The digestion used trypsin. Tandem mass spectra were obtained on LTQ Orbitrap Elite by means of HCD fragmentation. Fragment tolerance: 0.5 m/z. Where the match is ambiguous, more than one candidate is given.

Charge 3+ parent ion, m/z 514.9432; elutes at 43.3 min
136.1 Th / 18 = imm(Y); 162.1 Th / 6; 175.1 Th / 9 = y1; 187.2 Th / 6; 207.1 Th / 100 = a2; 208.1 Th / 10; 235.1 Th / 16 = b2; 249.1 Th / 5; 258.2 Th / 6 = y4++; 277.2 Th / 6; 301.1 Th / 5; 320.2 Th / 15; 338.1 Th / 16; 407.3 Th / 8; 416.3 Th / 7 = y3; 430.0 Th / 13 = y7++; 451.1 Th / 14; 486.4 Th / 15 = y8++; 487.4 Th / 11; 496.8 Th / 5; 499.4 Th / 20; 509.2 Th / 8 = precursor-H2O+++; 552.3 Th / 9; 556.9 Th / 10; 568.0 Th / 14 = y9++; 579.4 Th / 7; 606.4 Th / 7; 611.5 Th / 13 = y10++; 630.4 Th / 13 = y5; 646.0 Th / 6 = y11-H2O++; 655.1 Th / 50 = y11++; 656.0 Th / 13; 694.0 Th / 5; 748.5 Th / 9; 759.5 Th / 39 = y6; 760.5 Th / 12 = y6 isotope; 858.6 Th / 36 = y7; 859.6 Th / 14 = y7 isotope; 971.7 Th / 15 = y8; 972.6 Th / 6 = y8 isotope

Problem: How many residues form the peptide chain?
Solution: Peptide length = 13 residues.

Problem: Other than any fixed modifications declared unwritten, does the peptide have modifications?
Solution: No modifications to list.

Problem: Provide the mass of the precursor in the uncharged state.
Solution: In daltons, 1541.808, from (m/z − 1.00728) × 3.

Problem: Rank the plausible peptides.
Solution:
1) SFSSYLVEDVKIR - 0.99

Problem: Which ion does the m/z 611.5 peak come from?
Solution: m/z 611.5 = y10++; the last 10 residues (SYLVEDVKIR), charge 2+.

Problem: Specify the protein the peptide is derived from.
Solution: Small ribosomal subunit protein uS3 (rpsC, B8I7Y5, Ruminiclostridium cellulolyticum), residues 28 to 40.

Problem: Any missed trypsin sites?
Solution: Yes; the enzyme missed 1, after K11.

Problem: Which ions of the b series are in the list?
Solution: b2.